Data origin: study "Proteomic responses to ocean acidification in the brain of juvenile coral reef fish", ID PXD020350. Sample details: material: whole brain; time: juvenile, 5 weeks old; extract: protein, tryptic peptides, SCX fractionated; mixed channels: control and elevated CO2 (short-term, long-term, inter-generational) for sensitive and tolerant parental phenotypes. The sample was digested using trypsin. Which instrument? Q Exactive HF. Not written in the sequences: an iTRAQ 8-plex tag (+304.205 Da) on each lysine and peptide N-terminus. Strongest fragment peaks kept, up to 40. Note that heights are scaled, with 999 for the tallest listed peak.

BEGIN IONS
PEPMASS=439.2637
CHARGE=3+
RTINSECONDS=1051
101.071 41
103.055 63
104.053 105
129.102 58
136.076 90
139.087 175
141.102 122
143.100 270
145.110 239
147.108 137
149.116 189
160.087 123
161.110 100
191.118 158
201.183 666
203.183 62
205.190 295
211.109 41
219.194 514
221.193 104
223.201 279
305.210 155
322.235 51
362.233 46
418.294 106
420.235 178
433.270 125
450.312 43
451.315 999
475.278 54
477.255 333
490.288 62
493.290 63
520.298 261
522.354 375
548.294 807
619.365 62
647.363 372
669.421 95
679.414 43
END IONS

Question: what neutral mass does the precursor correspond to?
A neutral mass of 1314.769 Da follows from (m/z − 1.00728) × 3.

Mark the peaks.
305.210,whole tag
420.235,b1
451.315,y1
477.255,b2
520.298,a3
522.354,y2
548.294,b3
619.365,a4
647.363,b4
669.421,y3

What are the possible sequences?
DGAVFAK, probability 0.99

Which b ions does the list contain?
b1, b2, b3 and b4.

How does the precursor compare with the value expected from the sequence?
m/z calculated: 439.2658. Resulting error: -4.9 ppm.

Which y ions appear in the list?
y1, y2 and y3.